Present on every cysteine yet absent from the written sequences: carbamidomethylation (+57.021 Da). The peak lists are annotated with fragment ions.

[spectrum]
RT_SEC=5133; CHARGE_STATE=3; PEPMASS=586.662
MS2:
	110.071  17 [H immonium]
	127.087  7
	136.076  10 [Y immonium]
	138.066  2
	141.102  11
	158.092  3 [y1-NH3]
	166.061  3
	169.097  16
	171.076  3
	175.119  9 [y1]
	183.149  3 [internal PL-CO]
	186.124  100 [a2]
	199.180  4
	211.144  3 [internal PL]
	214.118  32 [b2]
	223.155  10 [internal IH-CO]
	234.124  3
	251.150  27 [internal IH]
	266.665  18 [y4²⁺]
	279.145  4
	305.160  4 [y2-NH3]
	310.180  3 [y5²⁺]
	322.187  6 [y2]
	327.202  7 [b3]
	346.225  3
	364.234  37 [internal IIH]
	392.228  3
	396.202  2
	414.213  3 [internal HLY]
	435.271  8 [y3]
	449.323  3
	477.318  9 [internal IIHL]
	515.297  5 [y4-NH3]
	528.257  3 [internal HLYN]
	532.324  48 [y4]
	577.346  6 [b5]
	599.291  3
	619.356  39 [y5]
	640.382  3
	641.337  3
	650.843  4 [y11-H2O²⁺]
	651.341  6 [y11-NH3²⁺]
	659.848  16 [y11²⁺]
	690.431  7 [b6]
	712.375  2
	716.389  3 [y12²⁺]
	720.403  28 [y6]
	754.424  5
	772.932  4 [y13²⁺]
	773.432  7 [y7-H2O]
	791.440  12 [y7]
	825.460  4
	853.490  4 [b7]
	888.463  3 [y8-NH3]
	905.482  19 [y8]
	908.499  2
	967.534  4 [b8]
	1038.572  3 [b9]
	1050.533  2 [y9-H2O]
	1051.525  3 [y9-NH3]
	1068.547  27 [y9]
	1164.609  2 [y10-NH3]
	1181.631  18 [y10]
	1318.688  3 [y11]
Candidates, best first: {"NVIIHLYNATSPLFR": 0.99}
PTMs: none | Chemical formula: C82H128N22O21 | Matched intensity: 87% | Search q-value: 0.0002 | From protein: 2-isopropylmalate synthase (A0A0F7SIS5) | Residues: 142-156 | Protein's organism: Phaffia rhodozyma

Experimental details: Sampled organism(s): Phaffia rhodozyma. Experimental condition: strain: CBS 6938; material: cells; time: 12 h culture; extract: K-ε-GG ubiquitin remnant peptide enrichment. Digestion of the proteins employed trypsin. Instrument and fragmentation method: Q Exactive HF-X, HCD.